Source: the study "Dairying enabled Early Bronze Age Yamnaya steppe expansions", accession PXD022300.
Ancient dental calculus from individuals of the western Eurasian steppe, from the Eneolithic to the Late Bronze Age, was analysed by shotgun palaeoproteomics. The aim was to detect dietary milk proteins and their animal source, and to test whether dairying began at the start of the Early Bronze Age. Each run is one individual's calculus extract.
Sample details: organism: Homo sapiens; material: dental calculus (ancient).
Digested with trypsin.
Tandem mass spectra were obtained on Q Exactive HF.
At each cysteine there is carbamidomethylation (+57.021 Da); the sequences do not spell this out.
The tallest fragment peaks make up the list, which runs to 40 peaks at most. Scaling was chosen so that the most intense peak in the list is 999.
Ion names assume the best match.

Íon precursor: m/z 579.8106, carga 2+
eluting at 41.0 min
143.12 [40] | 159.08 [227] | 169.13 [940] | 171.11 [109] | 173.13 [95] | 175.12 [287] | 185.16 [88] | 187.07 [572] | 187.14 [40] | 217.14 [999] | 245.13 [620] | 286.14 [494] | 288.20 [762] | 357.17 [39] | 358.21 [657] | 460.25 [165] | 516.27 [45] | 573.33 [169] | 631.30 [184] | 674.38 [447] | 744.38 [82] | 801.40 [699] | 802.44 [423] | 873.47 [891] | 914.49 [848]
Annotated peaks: 175.12 y1 +R | 288.20 y2 +L | 460.25 y4 +GN(+0.98) | 573.33 y5 +I | 674.38 y6 +T | 802.44 y7 +Q | 873.47 y8 +A | 187.07 b2 +DA | 286.14 b3 +V | 357.17 b4 +A | 159.08 a2 | 143.12 int(AV-28) | 171.11 int(AV)
Peptide matches:
1. DAVAQTIGN(+0.98)LR (near certain, 99%)
Chemical formula: C48H83N15O18
Mass error: +2.2 ppm
Share of listed intensity explained: 47%
Cleavages seen: 8 of 10
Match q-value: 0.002
Order not shown by the fragments: D1-A2, G8-N9